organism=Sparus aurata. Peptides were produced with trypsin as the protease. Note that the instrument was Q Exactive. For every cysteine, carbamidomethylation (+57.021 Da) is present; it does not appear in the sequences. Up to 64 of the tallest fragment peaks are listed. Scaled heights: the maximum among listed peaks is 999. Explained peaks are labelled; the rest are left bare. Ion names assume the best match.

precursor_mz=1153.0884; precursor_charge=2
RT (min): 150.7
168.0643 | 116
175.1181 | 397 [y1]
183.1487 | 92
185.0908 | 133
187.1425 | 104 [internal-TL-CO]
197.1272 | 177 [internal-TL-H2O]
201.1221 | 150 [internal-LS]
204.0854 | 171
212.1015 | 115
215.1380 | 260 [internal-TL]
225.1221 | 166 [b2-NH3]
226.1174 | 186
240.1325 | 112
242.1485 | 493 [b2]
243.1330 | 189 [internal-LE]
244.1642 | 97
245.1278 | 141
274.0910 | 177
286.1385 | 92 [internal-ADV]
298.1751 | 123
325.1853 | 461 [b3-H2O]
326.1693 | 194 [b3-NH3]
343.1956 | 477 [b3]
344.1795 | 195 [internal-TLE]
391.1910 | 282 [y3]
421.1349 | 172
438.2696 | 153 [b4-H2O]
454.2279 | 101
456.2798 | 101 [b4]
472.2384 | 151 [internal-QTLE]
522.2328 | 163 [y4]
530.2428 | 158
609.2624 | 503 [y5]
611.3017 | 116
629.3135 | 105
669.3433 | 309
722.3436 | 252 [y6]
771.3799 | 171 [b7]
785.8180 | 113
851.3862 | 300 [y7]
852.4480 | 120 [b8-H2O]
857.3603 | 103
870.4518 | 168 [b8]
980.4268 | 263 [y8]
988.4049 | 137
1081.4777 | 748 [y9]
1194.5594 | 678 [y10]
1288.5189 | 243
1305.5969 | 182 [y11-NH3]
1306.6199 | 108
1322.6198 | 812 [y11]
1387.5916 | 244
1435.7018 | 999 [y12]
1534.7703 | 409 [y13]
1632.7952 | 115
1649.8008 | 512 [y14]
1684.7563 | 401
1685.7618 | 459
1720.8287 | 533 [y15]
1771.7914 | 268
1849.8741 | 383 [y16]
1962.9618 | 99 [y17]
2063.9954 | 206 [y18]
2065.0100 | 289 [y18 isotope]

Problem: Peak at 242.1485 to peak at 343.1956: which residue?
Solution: The peaks are 101.0471 apart, matching threonine (T) with residue mass 101.0477.

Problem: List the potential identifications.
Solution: {"IQTLEADVLQLTEELSMSER": "99%"}